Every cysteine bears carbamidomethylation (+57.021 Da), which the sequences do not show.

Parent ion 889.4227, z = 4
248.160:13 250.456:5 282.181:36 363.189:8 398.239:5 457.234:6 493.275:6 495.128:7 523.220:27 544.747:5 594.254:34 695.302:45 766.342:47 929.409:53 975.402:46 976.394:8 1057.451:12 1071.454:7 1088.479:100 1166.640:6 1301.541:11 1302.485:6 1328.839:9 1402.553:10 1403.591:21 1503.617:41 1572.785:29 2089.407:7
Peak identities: 248.160: y2, 282.181: internal PLA, 363.189: y3, 523.220: y4, 544.747: b10 2+, 594.254: y5, 695.302: y6, 766.342: y7, 929.409: y8, 975.402: b9, 1057.451: y9, 1071.454: b10-NH3, 1088.479: b10, 1301.541: y11, 1402.553: y12, 1503.617: y13
Match: TGNTKNDEDIPLAAGTILNITTDEQYATACDTK (90%)
Chemical formula: C148H240N40O59S
Calculated monoisotopic mass: 3553.6730 Da
Intensity explained: 81%
Bond coverage: 13 of 32
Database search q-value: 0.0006
Species: Verticillium dahliae
Neutral mass: 3553.662 Da
Order taken from the database: T1-D9, P11-I20, D23-E24, T32-K33

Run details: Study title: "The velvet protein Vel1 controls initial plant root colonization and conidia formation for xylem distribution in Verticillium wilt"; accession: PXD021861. The sample material stems from Verticillium dahliae JR2. The proteins were cleaved with trypsin. Acquired on Q Exactive HF. Fragment m/z values are singly charged equivalents where a charge could be assigned, and as recorded otherwise.